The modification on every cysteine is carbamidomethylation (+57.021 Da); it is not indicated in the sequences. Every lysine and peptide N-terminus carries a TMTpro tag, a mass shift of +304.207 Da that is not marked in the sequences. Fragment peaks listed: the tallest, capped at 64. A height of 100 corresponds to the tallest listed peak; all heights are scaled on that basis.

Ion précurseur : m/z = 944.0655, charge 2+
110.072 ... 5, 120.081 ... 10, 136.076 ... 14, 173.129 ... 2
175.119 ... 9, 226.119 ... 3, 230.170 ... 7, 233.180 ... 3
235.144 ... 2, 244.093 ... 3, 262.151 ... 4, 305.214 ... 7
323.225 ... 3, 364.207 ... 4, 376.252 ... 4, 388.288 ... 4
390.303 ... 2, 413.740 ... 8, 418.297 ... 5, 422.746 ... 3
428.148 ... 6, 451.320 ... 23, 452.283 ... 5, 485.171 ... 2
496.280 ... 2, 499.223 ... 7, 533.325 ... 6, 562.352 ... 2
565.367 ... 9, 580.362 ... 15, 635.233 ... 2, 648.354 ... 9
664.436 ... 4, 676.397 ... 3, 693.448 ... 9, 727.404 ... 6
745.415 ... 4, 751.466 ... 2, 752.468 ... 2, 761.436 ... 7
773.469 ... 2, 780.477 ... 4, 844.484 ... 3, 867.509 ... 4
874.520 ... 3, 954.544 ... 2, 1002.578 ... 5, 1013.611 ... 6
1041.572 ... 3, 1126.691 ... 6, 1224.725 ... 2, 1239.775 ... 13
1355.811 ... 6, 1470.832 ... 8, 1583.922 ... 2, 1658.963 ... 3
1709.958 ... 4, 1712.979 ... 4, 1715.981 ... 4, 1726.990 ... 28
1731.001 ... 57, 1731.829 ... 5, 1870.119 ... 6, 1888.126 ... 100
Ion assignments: {"175.119": "y1 +R", "1013.611": "y9", "1126.691": "y10 +I", "1239.775": "y11 +I", "418.297": "b1 +L", "533.325": "b2 +D", "648.354": "b3 +D", "761.436": "b4 +I", "874.520": "b5 +I", "1002.578": "b6 +Q", "390.303": "a1", "305.214": "whole tag"}
Putative peptide: LDDIIQIGVLNITR
Probability correct: 0.90
Other contenders: none close
Modified residues: only the fixed ones; Formula: C78[13C]7H148N20[15N]2O25; Calculated monoisotopic mass: 1886.1162 Da; Precursor mass error: +0.2 ppm; Cleavages seen: 7 of 13; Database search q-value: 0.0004; Order not shown by the fragments: I7-T13

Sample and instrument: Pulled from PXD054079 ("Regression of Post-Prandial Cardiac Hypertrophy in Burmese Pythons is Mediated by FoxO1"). The origin of the sample is Python bivittatus. The peptides result from digestion with trypsin. MS/MS acquired on Q Exactive HF-X. Multiply charged fragments may be listed at their singly charged m/z, since the data were charge-deconvoluted.